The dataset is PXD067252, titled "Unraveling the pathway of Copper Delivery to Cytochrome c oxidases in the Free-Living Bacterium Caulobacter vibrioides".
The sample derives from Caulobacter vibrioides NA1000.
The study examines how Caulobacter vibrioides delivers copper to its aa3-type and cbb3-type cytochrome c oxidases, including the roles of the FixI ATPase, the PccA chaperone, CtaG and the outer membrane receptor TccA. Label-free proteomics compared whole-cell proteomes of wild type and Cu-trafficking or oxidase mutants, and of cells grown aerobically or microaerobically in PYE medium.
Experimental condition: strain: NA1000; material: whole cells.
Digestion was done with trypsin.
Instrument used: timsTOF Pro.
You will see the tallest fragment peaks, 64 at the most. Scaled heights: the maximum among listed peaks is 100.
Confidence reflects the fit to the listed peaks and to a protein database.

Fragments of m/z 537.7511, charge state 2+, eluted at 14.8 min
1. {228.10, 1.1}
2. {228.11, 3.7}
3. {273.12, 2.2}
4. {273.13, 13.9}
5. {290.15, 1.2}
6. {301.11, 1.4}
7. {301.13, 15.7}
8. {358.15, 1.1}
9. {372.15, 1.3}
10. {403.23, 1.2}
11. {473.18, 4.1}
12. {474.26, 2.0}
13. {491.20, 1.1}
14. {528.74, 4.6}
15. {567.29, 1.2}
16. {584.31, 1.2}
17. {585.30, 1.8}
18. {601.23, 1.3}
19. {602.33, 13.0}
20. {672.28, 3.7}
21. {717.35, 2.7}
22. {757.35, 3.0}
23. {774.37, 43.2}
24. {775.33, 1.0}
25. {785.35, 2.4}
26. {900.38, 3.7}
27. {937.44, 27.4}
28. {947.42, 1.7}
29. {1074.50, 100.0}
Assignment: HYGDQAIDR
Assignment confidence: 0.99
Calculated monoisotopic mass: 1073.4890 Da | Precursor mass error: -1.3 ppm | Share of listed intensity explained: 96% | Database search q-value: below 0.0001 | From protein: Endonuclease (CCNA_00579, A0A0H3C426) | Precursor neutral mass: 1073.488 Da
Fragment ions:
290.15  y2
403.23  y3
474.26  y4
602.33  y5
717.35  y6
774.37  y7
937.44  y8
301.13  b2
358.15  b3
473.18  b4
601.23  b5
672.28  b6
785.35  b7
900.38  b8
273.12  y2-17
584.31  y5-18
585.30  y5-17
757.35  y7-17
273.13  a2
528.74  precursor-18^2
1074.50  precursor
301.11  internal GDQ
372.15  internal GDQA